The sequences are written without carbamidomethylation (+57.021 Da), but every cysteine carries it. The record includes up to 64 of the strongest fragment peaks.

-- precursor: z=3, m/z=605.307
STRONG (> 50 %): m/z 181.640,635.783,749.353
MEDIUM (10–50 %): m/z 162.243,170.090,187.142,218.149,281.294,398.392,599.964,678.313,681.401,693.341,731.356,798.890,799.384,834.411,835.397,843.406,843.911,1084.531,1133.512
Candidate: KGESLSECELHLNVAK - 0.90
Modifications: only the fixed ones
Formula: C76H128N22O27S
Theoretical neutral mass: 1812.9040 Da
Matched intensity: 53%
Protein match: Nucleoporin NUP133 (NUP133, P36161)
Protein positions: 913-928
Taxon: Saccharomyces cerevisiae
Residues whose order the peaks leave open: G2-E7, C8-L10, L12-N13
Fragment matches:
218.149 y2
635.783 b11++
681.401 y6
731.356 b7
749.353 b13++
798.890 b14++
834.411 b15++
843.406 y15++
843.911 y15++ 13C
1133.512 b10

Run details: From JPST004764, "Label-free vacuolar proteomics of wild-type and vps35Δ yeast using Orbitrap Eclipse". The sample was prepared from Saccharomyces cerevisiae. The sample: strain: BY4741; material: isolated vacuoles; genotype: vps35 deletion; time: stationary phase. Digestion: trypsin. Instrument and fragmentation method: Orbitrap Eclipse, HCD.